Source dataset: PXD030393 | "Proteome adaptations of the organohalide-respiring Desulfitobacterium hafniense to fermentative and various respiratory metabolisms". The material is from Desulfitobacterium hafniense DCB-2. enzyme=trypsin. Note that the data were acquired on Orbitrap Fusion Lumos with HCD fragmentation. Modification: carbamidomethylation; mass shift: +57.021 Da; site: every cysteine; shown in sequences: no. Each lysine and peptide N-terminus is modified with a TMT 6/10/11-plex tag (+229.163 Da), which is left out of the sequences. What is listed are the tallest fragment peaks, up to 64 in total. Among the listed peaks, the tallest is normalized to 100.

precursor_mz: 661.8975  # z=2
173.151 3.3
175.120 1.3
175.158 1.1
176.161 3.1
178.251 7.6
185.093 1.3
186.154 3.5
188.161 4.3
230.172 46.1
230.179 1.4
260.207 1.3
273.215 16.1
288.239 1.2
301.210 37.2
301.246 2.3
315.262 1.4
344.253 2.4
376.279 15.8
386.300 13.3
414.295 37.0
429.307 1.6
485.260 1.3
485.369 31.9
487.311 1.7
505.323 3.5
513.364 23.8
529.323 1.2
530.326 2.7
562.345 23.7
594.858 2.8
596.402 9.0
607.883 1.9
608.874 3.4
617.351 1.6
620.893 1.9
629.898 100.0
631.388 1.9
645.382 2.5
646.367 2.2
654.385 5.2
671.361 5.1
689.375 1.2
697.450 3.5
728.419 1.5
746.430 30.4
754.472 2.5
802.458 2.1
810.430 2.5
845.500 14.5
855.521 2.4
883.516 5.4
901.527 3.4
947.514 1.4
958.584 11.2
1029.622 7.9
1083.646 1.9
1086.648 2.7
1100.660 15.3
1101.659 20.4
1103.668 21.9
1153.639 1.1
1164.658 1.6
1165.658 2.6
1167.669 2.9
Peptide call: ALVM(+15.99)TGEK
Conf.: almost certain, 99%
Mods: oxidation on M4
Molecular formula: C52[13C]8H105N11[15N]2O17S
Monoisotopic mass: 1321.7681 Da
Error: +9.3 ppm
Share of listed intensity explained: 74%
Bonds covered: 6 of 7
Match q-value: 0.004
Observed mass: 1321.780 Da
Cleavage: one end was not made by the enzyme
Order taken from the database: M4-T5
Fragment annotation: 629.898 = precursor-CH4SO^2, 230.172 = tag ion, 301.210 = b1, 414.295 = b2, 485.369 = a3, 746.430 = y5-CH4SO, 513.364 = b3, 562.345 = y3, 273.215 = a1, 376.279 = y1, 845.500 = y6-CH4SO, 386.300 = a2, 958.584 = y7-CH4SO, 596.402 = b4-CH4SO, 883.516 = b7-CH4SO, 697.450 = b5-CH4SO, 505.323 = y2, 810.430 = y5, 645.382 = y4-H2O, 754.472 = b6-CH4SO, 646.367 = y4-NH3, 487.311 = y2-H2O, 947.514 = b7